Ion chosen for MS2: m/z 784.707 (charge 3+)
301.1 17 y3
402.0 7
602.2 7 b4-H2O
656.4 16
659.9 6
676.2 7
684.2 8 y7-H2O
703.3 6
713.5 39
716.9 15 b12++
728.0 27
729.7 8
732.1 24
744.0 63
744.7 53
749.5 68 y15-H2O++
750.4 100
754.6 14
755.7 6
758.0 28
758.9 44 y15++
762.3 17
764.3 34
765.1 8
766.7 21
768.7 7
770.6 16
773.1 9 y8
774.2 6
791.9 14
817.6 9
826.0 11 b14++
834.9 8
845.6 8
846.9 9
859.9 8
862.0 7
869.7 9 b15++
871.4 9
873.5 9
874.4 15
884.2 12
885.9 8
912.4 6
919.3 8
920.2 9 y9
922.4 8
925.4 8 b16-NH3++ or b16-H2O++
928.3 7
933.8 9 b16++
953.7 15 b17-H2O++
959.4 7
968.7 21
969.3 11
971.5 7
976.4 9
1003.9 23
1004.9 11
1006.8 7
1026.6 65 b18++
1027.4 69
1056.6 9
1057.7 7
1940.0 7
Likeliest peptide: [Carbamidomethyl]-YHDFGC[Carbamidomethyl]ALLANLFASEGQPGK
ID confidence: uncertain

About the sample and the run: Sample conditions: material: liver. Proteolysis: trypsin. Which fragmentation method? CID. Fragments were measured at unit resolution, so match them within 0.5 m/z.